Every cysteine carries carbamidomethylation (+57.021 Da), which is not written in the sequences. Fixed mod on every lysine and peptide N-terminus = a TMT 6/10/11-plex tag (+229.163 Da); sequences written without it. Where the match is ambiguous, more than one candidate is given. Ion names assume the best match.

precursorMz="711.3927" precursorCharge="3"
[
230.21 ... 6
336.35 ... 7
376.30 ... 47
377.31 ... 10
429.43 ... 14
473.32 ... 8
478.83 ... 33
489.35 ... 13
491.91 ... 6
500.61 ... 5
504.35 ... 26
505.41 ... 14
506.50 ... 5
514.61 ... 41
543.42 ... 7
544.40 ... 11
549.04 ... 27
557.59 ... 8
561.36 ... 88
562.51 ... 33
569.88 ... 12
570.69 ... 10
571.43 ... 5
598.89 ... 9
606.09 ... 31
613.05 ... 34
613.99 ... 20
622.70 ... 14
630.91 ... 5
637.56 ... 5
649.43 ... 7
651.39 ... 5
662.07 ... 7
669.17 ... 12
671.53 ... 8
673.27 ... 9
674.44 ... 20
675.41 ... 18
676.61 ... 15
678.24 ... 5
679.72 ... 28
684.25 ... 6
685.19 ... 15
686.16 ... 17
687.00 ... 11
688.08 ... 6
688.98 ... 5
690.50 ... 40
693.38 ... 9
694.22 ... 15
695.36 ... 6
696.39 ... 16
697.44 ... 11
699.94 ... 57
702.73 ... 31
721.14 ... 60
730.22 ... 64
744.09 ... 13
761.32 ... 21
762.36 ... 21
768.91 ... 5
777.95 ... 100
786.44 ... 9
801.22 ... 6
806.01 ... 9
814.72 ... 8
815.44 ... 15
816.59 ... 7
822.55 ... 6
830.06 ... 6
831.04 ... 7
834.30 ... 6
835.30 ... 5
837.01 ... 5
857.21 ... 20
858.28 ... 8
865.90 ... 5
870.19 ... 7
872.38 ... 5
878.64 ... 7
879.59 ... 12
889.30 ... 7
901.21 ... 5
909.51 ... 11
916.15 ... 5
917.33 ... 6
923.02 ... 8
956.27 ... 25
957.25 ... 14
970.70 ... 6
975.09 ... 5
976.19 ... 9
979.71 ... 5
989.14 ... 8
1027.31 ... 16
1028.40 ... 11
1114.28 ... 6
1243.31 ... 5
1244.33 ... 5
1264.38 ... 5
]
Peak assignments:
y3: 561.36
b13++: 730.22
b13-H2O++: 721.14
y1: 376.30
b9++: 514.61
b8++: 478.83
y3 isotope: 562.51
b10-H2O++: 549.04
y2: 504.35
y4: 674.44
b7++ or b3: 429.43
y8-H2O++ or y3-NH3: 544.40
y1 isotope: 377.31
b14++: 786.44
b15-H2O++: 806.01
y3-H2O: 543.42
Suggested sequence: GAAAEDIVASEQSLGQK
Conf.: very strong
Mods: only the fixed ones; Precursor error: +1.7 ppm; Bond coverage: 6 of 16; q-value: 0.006; Precursor neutral mass: 2131.156 Da; Termini: one end was not made by the enzyme

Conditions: The analysed material came from Homo sapiens. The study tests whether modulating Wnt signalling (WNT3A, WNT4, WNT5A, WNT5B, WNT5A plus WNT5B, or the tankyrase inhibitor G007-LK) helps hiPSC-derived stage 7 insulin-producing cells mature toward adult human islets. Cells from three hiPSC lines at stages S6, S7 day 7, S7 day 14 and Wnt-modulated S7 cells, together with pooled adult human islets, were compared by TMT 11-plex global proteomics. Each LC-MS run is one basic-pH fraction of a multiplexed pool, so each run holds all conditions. Experimental condition: run type: fraction series; material: hiPSC-derived pancreatic endocrine cells and adult pancreatic islets (mixed in TMT pool); extract: basic pH reversed-phase peptide fraction. Cleavage enzyme: trypsin. Instrument: Orbitrap Fusion, CID. Fragment masses are of low resolution, good to about 0.5 m/z.